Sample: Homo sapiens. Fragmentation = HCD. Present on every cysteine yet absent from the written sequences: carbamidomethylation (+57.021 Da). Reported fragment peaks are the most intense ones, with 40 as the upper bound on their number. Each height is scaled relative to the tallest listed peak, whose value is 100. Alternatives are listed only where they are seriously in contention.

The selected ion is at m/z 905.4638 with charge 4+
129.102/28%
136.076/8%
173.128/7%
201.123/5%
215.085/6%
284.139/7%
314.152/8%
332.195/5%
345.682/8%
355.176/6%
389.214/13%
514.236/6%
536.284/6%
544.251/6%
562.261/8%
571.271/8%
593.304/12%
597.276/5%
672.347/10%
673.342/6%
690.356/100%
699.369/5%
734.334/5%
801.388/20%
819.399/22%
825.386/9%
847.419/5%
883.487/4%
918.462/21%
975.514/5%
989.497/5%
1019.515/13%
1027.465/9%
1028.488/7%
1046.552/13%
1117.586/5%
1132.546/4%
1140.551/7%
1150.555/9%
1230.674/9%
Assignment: AIKPGTSVEYLAPWANQIDMALVMTVEPGFGGQK
Conf.: fairly high
Monoisotopic mass: 3617.8262 Da
Cleavages seen: 12 of 33
From protein: Ribulose-phosphate 3-epimerase (RPE, Q96AT9)
Measured neutral mass: 3617.826 Da
Order not fixed by the main ion series: A1-E9, L11-A12, P13-V23, G32-K34
Ion assignments: 129.102 y(1)-H2O | 136.076 Imm-Y | 173.128 internal TV-CO | 201.123 internal TV | 284.139 internal PW | 332.195 y(3) | 345.682 y(7)²⁺ | 355.176 internal APW | 389.214 y(4) | 536.284 y(5) | 544.251 internal PGFGGQ | 571.271 internal PGTSVE | 593.304 y(6) | 597.276 internal PWANQ | 690.356 y(7) | 801.388 y(8)-H2O | 819.399 y(8) | 883.487 b(9) | 918.462 y(9) | 1019.515 y(10) | 1046.552 b(10) | 1132.546 y(11)-H2O | 1150.555 y(11) | 1230.674 b(12)